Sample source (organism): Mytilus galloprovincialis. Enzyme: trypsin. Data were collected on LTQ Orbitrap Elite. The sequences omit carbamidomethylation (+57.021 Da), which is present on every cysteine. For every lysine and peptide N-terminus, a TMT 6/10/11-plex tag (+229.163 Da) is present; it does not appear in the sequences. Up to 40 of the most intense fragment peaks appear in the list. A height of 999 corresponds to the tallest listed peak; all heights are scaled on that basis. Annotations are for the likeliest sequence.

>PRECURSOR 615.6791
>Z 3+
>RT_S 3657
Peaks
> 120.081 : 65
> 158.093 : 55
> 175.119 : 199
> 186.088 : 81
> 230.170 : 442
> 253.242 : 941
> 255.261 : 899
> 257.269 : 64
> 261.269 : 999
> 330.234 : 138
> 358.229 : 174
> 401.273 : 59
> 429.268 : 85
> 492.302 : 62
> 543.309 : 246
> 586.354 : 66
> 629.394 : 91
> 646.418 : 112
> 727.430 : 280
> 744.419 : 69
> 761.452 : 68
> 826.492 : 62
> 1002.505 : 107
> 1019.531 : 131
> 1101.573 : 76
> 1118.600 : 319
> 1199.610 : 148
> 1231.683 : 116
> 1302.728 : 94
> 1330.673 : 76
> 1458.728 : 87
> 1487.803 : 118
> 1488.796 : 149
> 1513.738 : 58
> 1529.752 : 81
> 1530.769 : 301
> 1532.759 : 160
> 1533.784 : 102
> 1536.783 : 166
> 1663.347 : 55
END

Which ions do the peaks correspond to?
175.119 [y(1) +R], 646.418 [y(3) +NK], 761.452 [y(4) +D], 1019.531 [y(6) +EE], 1118.600 [y(7) +V], 1231.683 [y(8) +I], 1302.728 [y(9) +A], 1487.803 [y(11) +AN], 358.229 [b(1) +Q], 429.268 [b(2) +A], 543.309 [b(3) +N], 727.430 [b(5) +AI], 826.492 [b(6) +V], 1199.610 [b(9) +EED], 158.093 [y(1)-NH3], 629.394 [y(3)-NH3], 744.419 [y(4)-NH3], 1002.505 [y(6)-NH3], 1101.573 [y(7)-NH3], 330.234 [a(1)], 401.273 [a(2)], 230.170 [cleaved tag], 1488.796 [y(11) M+1]

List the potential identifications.
QANAIVEEDNKR
ID confidence: 99%

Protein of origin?
Dynein regulatory complex subunit 3 (MGAL_10B047733, A0A8B6DGN3), residues 224 to 235.

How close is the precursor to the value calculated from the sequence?
The calculated value is m/z 615.6792, and the resulting error is -0.2 ppm.